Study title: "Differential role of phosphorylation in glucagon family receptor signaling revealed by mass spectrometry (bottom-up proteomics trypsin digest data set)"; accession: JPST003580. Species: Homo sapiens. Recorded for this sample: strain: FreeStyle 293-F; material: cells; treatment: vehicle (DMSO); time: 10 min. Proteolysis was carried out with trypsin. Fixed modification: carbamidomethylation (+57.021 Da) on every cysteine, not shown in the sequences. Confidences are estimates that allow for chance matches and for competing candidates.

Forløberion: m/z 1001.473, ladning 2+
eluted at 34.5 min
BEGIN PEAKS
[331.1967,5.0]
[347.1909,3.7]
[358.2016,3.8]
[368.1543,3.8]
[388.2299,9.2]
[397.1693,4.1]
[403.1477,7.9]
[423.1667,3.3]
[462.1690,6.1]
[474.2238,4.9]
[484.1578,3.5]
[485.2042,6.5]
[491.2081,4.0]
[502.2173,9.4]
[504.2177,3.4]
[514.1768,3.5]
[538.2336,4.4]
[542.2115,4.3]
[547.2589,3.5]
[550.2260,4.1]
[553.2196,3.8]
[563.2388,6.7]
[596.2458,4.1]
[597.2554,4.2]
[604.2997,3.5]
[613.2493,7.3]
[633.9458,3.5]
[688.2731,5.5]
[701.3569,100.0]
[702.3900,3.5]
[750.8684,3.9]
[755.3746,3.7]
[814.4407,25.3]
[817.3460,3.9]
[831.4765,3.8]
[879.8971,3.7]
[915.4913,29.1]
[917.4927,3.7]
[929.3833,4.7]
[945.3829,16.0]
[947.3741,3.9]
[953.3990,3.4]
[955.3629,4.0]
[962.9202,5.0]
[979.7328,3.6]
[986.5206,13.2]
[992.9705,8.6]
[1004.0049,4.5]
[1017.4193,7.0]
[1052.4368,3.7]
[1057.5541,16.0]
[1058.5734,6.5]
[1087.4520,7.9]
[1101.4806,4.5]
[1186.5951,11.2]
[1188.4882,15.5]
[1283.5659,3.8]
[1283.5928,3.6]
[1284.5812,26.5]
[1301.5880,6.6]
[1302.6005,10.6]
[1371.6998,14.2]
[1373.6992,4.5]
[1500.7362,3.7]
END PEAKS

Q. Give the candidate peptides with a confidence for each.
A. ASEDVEGQEAATLPSEGGVR
P(correct): 99%

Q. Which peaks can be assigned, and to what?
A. y4 = 388.23, b4 = 403.15, b5 = 502.22, y6 = 604.30, b6-H2O = 613.25, b7 = 688.27, y7 = 701.36, y15++ = 750.87, y8 = 814.44, y9 = 915.49, b9 = 945.38, y10 = 986.52, parent-NH3++ = 992.97, y11 = 1057.55, b11 = 1087.45, y12 = 1186.60, b12 = 1188.49, b13-H2O = 1283.57, b13-NH3 = 1284.58, b13 = 1301.59, y14 = 1371.70, y15 = 1500.74

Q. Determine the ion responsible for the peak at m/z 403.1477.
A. What appears at m/z 403.1477 is b4, namely the first 4 residues (ASED), charge 1+.

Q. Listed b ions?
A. b4, b5, b7, b9, b11, b12 and b13.